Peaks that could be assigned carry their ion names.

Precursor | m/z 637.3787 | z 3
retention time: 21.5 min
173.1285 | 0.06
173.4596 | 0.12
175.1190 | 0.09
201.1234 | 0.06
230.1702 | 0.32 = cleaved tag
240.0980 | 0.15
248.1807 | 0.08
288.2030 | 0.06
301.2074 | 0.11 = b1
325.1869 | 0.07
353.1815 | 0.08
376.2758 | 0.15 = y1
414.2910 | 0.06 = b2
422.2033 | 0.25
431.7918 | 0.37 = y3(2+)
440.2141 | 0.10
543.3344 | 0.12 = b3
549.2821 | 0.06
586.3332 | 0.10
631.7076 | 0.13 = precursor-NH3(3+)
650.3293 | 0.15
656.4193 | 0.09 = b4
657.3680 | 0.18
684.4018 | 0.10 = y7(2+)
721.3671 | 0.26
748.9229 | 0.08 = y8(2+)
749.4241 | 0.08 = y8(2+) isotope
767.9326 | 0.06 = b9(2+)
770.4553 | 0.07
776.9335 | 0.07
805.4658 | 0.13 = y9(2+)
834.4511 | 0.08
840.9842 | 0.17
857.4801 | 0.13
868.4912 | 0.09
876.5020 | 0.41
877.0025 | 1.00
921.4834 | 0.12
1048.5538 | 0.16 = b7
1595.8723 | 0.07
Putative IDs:
- (tmt)-AIELYNDK(tmt)EK(tmt) - confident, 99%
PTMs: a TMT 6/10/11-plex tag on the N-terminus, a TMT 6/10/11-plex tag on K8 and a TMT 6/10/11-plex tag on K10 | Elemental formula: C78[13C]12H147N16[15N]3O25 | Precursor mass error: +0.7 ppm | Intensity explained: 32% | Taxon: Homo sapiens | Observed mass: 1909.114 Da

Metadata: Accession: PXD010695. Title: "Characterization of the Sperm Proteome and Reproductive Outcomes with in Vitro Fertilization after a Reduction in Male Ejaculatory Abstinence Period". Sample species: Homo sapiens. Sample conditions: material: sperm from semen; clinical group: normal. Enzymatic digestion was performed using trypsin. MS/MS on Orbitrap Fusion, fragmentation by HCD.